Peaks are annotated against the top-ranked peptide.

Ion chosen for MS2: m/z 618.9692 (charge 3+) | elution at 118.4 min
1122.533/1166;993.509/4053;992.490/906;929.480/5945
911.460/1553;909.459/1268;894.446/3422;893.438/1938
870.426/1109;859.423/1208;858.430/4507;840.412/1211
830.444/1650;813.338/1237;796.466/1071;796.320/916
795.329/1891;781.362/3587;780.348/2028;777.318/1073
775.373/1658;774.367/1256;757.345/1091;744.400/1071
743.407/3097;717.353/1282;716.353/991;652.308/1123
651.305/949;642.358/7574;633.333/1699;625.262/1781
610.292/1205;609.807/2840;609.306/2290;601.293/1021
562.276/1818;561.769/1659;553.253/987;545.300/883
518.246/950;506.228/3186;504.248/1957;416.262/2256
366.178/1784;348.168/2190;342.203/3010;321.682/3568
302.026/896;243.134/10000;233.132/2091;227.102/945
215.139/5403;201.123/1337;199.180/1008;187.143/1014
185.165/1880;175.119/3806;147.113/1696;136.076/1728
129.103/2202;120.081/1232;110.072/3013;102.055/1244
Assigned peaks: {"175.119": "y1 +R", "416.262": "y3 +IQ", "545.300": "y4 +E", "642.358": "y5 +P", "321.682": "y5++", "743.407": "y6 +T", "858.430": "y7 +D", "929.480": "y8 +A", "625.262": "b5", "813.338": "b7 +ST", "840.412": "y7-H2O", "911.460": "y8-H2O", "795.329": "b7-H2O", "796.320": "b7-NH3", "233.132": "a2", "102.055": "immonium E", "136.076": "immonium Y"}
First choice: M[+15.9949]LSNYSTIADTPEIQR
Chance of being right: 0.99
Modified residues: oxidation on M1; Molecular formula: C78H127N21O29S; Error: +1.5 ppm; Backbone bonds with an ion: 9 of 15; Observed mass: 1853.886 Da

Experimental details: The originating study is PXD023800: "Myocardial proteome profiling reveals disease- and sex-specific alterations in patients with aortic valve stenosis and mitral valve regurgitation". The material is from Homo sapiens. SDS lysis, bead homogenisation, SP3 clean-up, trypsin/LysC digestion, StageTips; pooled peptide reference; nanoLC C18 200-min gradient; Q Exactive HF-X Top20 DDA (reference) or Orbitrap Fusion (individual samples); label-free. Sample details: run type: pooled QC; method: Q Exactive HF-X, label-free data-dependent acquisition, unfractionated. Protein digestion was performed with trypsin. Peptides were fragmented with HCD.